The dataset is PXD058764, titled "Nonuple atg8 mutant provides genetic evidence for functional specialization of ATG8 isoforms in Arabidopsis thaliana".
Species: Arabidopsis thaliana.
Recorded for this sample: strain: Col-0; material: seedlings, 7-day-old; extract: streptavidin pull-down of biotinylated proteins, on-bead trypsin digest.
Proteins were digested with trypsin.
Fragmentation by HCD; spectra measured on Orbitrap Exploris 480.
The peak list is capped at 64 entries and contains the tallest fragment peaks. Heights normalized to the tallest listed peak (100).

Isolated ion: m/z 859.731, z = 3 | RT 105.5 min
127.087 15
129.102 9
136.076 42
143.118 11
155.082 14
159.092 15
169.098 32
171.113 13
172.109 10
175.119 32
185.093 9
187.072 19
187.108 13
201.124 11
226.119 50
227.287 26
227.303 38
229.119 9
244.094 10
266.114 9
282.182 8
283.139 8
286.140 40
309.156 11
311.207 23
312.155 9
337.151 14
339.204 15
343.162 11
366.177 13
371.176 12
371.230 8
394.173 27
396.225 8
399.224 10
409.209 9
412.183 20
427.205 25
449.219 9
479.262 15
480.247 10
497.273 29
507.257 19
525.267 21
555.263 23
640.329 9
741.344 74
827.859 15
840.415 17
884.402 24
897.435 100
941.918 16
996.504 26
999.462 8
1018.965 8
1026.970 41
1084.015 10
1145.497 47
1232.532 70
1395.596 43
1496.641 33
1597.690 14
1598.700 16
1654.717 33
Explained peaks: y1 at 175.119, y3 at 427.205, y4 at 555.263, y5 at 741.344, y5++ at 371.176, y6 at 840.415, y7 at 897.435, y7++ at 449.219, y8 at 996.504, y9 at 1145.497, y10 at 1232.532, y11 at 1395.596, y12 at 1496.641, y13 at 1597.690, y14 at 1654.717, y14++ at 827.859, y15++ at 884.402, y16++ at 941.918, y18++ at 1026.970, b2 at 187.072, b3 at 244.094, b5 at 412.183, b6 at 525.267, b5-H2O at 394.173, b6-H2O at 507.257, a6 at 497.273, int. GP-CO at 127.087, int. IG-CO at 143.118, int. GP at 155.082, int. PA at 169.098, int. IG at 171.113, int. ID-CO at 201.124, int. GPA at 226.119, int. ID at 229.119, int. PAI at 282.182, int. GID at 286.140, int. GPAI at 339.204, int. IGID at 399.224, Y immonium at 136.076, W immonium at 159.092, y13 isotope at 1598.700
Peptide: GEGPAIGIDLGTTYSC[Methylthio]VGVWQHDR (99%)
Elemental formula: C111H169N31O36S2
Calculated monoisotopic mass: 2576.1788 Da
Bonds covered: 19 of 23
Precursor neutral mass: 2576.171 Da